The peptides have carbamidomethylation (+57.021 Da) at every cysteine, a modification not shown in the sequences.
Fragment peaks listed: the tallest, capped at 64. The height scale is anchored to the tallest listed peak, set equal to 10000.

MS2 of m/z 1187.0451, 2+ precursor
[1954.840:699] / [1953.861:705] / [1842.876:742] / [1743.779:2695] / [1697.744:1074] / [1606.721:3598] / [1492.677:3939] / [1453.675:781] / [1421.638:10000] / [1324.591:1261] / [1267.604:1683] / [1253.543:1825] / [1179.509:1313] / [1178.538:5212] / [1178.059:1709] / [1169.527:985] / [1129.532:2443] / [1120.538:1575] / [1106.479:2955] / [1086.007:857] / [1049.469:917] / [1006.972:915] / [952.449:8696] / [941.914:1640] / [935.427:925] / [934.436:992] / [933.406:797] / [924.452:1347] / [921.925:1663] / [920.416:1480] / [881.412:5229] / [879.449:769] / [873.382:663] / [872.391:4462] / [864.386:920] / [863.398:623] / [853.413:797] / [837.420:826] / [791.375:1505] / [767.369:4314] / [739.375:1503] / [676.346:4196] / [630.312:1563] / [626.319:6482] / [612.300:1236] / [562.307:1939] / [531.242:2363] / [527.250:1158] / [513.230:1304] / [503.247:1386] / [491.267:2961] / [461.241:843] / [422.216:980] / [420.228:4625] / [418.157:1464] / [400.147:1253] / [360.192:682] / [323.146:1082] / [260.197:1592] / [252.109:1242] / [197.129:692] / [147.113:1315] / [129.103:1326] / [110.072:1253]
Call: DSGTGIVHNAPAFGEEDNAACLK (almost certain)
Chemical formula: C99H153N29O37S; Precursor mass error: +2.3 ppm; Bonds covered: 20 of 22; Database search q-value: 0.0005; Source protein: Isoleucine--tRNA ligase, cytoplasmic (ILS1, P09436); Location: 317-339; Organism: Saccharomyces cerevisiae; Observed mass: 2372.076 Da; Cleavage: one end was not made by the enzyme; Order taken from the database: G3-T4, G14-E15
Peak assignments:
147.11 → y1
260.20 → y2
420.23 → y3
491.27 → y4
562.31 → y5
676.35 → y6
791.38 → y7
920.42 → y8
1106.48 → y10
1253.54 → y11
1324.59 → y12
1421.64 → y13
1492.68 → y14
1606.72 → y15
1743.78 → y16
872.39 → y16++
921.93 → y17++
1006.97 → y19++
1086.01 → y21++
1129.53 → y22++
418.16 → b5
531.24 → b6
630.31 → b7
767.37 → b8
881.41 → b9
952.45 → b10
1120.54 → b12
1267.60 → b13
1453.68 → b15
1697.74 → b17
941.91 → b19++
1953.86 → b20
129.10 → y1-H2O
400.15 → b5-H2O
513.23 → b6-H2O
612.30 → b7-H2O
863.40 → b9-H2O
864.39 → b9-NH3
934.44 → b10-H2O
935.43 → b10-NH3
933.41 → b19-NH3++
503.25 → a6
739.38 → a8
853.41 → a9
924.45 → a10
1178.54 → p-NH3++
252.11 → internal HN
323.15 → internal HNA
422.22 → internal VHNA
110.07 → immonium H

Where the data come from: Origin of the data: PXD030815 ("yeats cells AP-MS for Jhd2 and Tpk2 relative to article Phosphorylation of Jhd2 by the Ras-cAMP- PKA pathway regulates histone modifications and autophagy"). Source species: Saccharomyces cerevisiae. Sample conditions: material: affinity-purified protein complexes from cell lysate; medium: YPD rich medium; time: grown to OD600 1.0; extract: anti-FLAG or IgG bead affinity purification, on-bead trypsin digest. The peptides result from digestion with trypsin. Peptides were fragmented with HCD and the spectra were recorded on Q Exactive HF.